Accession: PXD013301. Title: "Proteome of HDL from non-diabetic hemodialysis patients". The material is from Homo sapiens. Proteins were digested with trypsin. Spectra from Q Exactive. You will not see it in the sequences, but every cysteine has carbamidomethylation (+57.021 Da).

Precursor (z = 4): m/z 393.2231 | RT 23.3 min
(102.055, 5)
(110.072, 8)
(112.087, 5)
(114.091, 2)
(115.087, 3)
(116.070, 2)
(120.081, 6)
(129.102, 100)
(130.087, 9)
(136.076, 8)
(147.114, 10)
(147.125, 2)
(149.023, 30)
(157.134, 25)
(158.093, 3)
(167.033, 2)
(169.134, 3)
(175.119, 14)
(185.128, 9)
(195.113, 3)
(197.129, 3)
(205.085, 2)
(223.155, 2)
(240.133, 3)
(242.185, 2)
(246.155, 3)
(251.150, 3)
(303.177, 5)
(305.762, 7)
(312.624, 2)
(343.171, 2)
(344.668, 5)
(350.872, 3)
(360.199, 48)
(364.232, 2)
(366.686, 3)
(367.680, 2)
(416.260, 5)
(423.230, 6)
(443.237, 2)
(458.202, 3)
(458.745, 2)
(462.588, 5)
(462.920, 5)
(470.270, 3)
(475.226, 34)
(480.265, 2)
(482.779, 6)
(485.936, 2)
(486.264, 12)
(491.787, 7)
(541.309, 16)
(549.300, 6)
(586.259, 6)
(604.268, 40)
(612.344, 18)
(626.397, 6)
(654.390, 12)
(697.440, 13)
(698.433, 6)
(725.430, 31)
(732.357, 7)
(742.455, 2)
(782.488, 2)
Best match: LAARLEALKEN[Deamidated]GGAR
Confidence in the match: 0.99
Chemical formula: C66H116N22O22
Calculated mass: 1568.8635 Da
Precursor mass error: -0.1 ppm
Backbone bonds with an ion: 11 of 14
Protein's organism: Homo sapiens
Precursor neutral mass: 1568.863 Da
Ions assigned: [(102.055, "imm. E"), (112.087, "imm. R-NH3"), (157.134, "a_2"), (158.093, "y_1-NH3"), (175.119, "y_1"), (185.128, "b_2"), (242.185, "int(LK)"), (246.155, "y_2"), (303.177, "y_3"), (343.171, "y_4-NH3"), (360.199, "y_4"), (366.686, "y_7++"), (423.230, "y_8++"), (458.202, "y_5-NH3"), (458.745, "y_9++"), (462.588, "y_13+++"), (462.920, "y_13+++ 13C"), (470.270, "int(ARLE)"), (475.226, "y_5"), (486.264, "y_14+++"), (586.259, "y_6-H2O"), (604.268, "y_6"), (626.397, "a_6"), (654.390, "b_6"), (697.440, "a_7"), (725.430, "b_7"), (732.357, "y_7")]